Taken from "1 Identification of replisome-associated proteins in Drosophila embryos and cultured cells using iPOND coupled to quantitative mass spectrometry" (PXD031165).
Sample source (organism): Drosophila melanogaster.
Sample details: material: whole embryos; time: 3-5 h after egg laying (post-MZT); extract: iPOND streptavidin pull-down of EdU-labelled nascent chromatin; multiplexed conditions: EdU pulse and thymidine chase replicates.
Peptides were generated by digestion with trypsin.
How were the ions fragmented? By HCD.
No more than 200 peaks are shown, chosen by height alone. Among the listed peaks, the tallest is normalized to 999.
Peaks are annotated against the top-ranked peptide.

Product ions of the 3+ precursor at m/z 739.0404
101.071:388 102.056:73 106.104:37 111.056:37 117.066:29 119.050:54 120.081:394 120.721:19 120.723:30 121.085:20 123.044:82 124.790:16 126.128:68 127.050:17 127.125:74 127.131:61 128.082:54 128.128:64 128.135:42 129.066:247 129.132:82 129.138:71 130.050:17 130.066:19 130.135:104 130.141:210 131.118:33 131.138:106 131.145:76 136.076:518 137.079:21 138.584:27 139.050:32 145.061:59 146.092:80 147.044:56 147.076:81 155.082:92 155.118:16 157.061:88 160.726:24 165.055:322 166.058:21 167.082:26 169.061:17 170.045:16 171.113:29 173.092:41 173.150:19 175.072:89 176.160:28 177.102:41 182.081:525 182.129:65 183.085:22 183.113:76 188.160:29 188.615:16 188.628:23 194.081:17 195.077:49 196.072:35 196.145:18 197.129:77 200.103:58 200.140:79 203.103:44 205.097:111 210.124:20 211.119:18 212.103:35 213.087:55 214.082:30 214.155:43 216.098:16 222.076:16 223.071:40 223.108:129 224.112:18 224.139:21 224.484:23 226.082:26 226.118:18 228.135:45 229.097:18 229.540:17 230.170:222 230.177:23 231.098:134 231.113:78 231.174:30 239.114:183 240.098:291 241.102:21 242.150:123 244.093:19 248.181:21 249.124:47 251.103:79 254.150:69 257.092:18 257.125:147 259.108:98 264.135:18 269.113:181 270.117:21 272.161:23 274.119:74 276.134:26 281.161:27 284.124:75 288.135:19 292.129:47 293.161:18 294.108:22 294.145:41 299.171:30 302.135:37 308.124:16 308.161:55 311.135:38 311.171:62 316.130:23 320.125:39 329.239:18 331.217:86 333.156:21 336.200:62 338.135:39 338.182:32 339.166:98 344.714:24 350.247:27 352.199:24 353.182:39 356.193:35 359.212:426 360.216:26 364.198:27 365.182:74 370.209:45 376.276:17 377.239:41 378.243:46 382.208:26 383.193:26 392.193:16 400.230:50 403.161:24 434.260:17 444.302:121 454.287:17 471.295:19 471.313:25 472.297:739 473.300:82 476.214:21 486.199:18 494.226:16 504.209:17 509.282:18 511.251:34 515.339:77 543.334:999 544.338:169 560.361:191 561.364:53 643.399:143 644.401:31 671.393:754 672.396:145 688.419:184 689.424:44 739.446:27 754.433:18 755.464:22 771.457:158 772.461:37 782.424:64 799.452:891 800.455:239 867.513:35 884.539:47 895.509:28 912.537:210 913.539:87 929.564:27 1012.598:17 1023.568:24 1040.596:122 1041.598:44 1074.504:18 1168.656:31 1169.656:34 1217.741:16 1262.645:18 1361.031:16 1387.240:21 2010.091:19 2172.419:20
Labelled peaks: 182.081 y1 | 269.113 y2 | 359.212 b1 | 472.297 b2 | 543.334 b3 | 671.393 b4 | 799.452 b5 | 912.537 b6 | 1040.596 b7 | 1168.656 b8 | 251.103 y2-H2O | 338.135 y3-H2O | 454.287 b2-H2O | 782.424 b5-NH3 | 895.509 b6-NH3 | 1023.568 b7-NH3 | 331.217 a1 | 444.302 a2 | 515.339 a3 | 643.399 a4 | 771.457 a5 | 884.539 a6 | 1012.598 a7 | 117.066 int GS-CO | 127.050 int GS-H2O | 145.061 int GS | 147.076 int SS-CO | 155.082 int AT-H2O | 157.061 int SS-H2O | 171.113 int VA | 173.092 int AT | 175.072 int SS | 177.102 int FG-CO | 200.103 int AQ | 200.140 int QV-CO | 203.103 int TE-CO | 205.097 int FG | 213.087 int TE-H2O | 214.155 int QI-CO | 228.135 int QV | 231.098 int TE | 242.150 int QI | 254.150 int VAT-H2O | 257.125 int QQ | 272.161 int VAT | 274.119 int FGS-H2O | 284.124 int ATE-H2O | 292.129 int FGS | 299.171 int QVA | 302.135 int ATE | 356.193 int QQV | 370.209 int QQI | 101.071 imm. Q | 102.056 imm. E | 120.081 imm. F | 136.076 imm. Y | 230.170 tag ion | 126.128 reporter | 127.125 reporter | 127.131 reporter | 128.128 reporter | 128.135 reporter | 129.132 reporter | 129.138 reporter | 130.135 reporter | 130.141 reporter | 131.138 reporter | 131.145 reporter | 121.085 imm. F isotope | 137.079 imm. Y isotope | 183.085 y1 isotope | 270.117 y2 isotope | 360.216 b1 isotope | 473.300 b2 isotope | 544.338 b3 isotope | 644.401 a4 isotope | 672.396 b4 isotope | 772.461 a5 isotope | 800.455 b5 isotope | 913.539 b6 isotope | 1041.598 b7 isotope | 1169.656 b8 isotope
Call: [TMT6plex]-ELAQQIQQVATEFGSSSY
Confidence: 0.99
Mods: a TMT 6/10/11-plex tag on the N-terminus
Chemical formula: C94[13C]4H152N23[15N]O34
Calculated mass: 2214.1007 Da
Bonds covered: 10 of 17
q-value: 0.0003
Residues the ladder does not order: V9-S16